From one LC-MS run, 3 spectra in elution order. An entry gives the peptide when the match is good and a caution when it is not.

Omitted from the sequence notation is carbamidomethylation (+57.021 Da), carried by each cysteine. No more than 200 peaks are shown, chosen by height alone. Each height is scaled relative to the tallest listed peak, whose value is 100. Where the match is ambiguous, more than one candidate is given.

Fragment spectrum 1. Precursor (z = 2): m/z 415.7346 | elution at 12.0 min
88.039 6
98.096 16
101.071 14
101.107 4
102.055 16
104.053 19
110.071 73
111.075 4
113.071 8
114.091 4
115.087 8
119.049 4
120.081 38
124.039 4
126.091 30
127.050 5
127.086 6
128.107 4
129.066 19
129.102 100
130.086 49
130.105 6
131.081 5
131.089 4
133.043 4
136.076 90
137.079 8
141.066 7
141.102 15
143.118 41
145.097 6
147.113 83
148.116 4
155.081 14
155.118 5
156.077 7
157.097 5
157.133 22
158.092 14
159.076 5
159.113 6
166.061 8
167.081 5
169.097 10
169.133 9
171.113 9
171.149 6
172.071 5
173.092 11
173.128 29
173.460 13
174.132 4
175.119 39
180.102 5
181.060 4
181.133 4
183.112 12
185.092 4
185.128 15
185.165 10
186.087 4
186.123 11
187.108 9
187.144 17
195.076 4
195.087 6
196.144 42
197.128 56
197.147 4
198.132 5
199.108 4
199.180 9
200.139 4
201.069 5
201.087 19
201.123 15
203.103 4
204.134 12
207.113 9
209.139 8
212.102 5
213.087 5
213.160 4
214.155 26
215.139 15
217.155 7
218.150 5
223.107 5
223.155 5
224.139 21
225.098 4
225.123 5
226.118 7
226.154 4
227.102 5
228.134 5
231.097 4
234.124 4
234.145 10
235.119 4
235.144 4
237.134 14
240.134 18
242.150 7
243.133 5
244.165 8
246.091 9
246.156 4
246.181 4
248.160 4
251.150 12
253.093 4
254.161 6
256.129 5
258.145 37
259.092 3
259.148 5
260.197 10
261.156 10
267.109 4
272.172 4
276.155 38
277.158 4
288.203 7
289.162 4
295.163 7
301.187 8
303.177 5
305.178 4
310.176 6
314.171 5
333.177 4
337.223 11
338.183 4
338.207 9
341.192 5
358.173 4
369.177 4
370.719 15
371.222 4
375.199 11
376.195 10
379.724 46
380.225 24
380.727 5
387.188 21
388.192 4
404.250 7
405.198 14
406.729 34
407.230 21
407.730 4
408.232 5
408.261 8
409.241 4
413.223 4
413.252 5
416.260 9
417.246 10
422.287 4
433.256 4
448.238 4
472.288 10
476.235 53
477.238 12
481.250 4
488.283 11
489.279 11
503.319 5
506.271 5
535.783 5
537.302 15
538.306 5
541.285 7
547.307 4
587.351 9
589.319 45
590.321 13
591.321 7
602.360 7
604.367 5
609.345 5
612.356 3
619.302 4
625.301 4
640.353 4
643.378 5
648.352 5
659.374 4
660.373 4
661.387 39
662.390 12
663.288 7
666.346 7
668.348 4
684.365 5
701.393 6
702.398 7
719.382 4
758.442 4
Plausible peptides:
1. QILAEEK [high, 95%]
Matched intensity: 31%; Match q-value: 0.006; Neutral mass: 829.455 Da; Order not shown by the fragments: none
Matched peaks:
147.113  y1
276.155  y2
405.198  y3
476.235  y4
589.319  y5
295.163  y5++
702.398  y6
242.150  b2
129.102  y1-H2O
130.086  y1-NH3
258.145  y2-H2O
387.188  y3-H2O
224.139  b2-H2O
225.123  b2-NH3
337.223  b3-H2O
338.207  b3-NH3
408.261  b4-H2O
409.241  b4-NH3
537.302  b5-H2O
666.346  b6-H2O
101.071  a1
214.155  a2
406.729  prec-H2O++
314.171  LAE internal
101.107  K immonium
102.055  E immonium
130.105  y1-H2O 13C
131.089  y1-NH3 13C
148.116  y1 13C
259.148  y2-H2O 13C
277.158  y2 13C
388.192  y3-H2O 13C
407.230  prec-H2O++ 13C
407.730  prec-H2O++ 13C2
477.238  y4 13C
538.306  b5-H2O 13C
590.321  y5 13C
591.321  y5 13C2

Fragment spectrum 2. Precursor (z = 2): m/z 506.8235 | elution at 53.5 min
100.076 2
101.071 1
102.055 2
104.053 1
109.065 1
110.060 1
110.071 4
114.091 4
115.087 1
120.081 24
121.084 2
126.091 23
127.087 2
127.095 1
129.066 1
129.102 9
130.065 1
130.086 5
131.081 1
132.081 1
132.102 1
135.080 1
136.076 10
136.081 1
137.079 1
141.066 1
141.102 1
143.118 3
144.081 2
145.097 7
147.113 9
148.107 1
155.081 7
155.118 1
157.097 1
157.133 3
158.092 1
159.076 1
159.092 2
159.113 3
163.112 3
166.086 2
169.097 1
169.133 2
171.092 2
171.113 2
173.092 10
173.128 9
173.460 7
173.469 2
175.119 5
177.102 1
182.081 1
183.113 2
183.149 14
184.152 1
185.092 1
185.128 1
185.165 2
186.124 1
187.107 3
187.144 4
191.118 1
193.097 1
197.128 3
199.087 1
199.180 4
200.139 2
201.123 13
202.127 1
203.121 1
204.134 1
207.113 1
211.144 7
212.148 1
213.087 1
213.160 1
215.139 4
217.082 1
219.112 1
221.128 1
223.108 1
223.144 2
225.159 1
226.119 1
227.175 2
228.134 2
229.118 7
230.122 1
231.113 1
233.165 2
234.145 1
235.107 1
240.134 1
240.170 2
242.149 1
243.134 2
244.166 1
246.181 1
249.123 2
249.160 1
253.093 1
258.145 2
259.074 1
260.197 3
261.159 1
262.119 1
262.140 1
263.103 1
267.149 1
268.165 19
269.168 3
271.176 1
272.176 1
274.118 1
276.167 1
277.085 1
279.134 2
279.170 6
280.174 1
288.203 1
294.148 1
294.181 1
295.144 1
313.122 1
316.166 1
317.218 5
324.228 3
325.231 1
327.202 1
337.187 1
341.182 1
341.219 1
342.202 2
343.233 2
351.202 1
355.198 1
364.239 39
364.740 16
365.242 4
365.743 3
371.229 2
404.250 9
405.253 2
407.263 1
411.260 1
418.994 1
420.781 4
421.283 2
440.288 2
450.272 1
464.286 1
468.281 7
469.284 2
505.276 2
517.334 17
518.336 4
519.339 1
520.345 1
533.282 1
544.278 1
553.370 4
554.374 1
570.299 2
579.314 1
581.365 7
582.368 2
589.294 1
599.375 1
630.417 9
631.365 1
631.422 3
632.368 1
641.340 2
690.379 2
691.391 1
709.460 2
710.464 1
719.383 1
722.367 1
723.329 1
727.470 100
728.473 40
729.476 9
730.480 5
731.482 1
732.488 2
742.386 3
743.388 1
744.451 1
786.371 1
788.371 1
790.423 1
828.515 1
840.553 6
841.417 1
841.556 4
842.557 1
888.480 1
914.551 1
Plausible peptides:
1. ATIPILSGIK [very high, 99%]
Matched intensity: 64%; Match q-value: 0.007; Neutral mass: 1011.632 Da; Order not shown by the fragments: A1-T2
Matched peaks:
147.113  y1
260.197  y2
317.218  y3
404.250  y4
517.334  y5
630.417  y6
727.470  y7
364.239  y7++
840.553  y8
420.781  y8++
173.092  b2
129.102  y1-H2O
130.086  y1-NH3
709.460  y7-H2O
155.081  b2-H2O
268.165  b3-H2O
145.097  a2
143.118  GI-CO internal
171.113  GI internal
173.128  LS-CO internal
183.113  LS-H2O internal
183.149  IP-CO internal
187.144  TI-CO internal
197.128  TI-H2O internal
199.180  IL-CO internal
201.123  LS internal
211.144  IP internal
215.139  TI internal
227.175  IL internal
240.134  LSG-H2O internal
258.145  LSG internal
324.228  IPI internal
371.229  ILSG internal
411.260  PILS internal
468.281  PILSG internal
581.365  PILSGI internal
184.152  IP-CO internal 13C
202.127  LS internal 13C
212.148  IP internal 13C
269.168  b3-H2O 13C
325.231  IPI internal 13C
364.740  y7++ 13C
365.242  y7++ 13C2
365.743  y7++ 13C3
405.253  y4 13C
421.283  y8++ 13C
469.284  PILSG internal 13C
518.336  y5 13C
519.339  y5 13C2
520.345  y5 13C3
582.368  PILSGI internal 13C
631.422  y6 13C
710.464  y7-H2O 13C
728.473  y7 13C
729.476  y7 13C2
730.480  y7 13C3
841.556  y8 13C
842.557  y8 13C2

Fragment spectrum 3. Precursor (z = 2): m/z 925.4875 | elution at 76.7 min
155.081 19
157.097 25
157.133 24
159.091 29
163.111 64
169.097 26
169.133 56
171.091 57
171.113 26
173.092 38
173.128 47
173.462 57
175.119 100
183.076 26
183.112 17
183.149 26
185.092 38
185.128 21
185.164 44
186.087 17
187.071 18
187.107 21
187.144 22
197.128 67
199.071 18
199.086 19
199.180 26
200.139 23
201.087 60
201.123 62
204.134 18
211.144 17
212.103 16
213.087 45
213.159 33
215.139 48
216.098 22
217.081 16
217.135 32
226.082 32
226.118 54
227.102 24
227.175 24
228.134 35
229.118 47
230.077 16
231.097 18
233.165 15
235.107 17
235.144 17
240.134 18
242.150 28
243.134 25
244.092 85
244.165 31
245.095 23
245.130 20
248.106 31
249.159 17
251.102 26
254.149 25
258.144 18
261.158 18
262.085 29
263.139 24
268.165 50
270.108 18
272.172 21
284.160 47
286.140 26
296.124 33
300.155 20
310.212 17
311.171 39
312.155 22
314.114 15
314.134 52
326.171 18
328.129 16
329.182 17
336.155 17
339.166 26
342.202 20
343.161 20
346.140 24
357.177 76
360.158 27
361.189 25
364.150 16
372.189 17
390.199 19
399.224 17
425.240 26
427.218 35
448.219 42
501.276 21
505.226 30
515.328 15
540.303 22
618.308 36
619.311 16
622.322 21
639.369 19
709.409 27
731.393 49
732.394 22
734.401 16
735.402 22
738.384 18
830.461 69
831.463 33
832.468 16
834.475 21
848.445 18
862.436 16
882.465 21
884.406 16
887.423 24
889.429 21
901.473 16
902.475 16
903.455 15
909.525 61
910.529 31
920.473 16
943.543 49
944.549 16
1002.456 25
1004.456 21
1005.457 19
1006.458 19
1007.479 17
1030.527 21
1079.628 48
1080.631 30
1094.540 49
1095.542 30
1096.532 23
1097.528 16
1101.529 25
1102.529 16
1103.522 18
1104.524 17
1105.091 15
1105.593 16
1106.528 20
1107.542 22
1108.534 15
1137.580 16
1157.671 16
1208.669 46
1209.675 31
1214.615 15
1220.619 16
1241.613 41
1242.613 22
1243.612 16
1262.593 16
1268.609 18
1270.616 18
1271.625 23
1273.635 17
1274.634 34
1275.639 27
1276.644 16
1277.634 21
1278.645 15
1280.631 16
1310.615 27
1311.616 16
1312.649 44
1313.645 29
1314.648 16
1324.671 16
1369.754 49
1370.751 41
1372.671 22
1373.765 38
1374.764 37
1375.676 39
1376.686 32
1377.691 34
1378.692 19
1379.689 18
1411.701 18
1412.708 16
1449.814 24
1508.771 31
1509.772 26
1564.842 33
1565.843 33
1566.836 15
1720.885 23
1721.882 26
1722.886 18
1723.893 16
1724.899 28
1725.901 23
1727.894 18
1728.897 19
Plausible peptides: none found
Neutral mass: 1848.960 Da

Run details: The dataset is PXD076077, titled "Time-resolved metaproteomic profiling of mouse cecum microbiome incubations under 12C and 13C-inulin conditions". The protease used was trypsin. The fragmentation method was HCD, and the measurements were made on Orbitrap Fusion.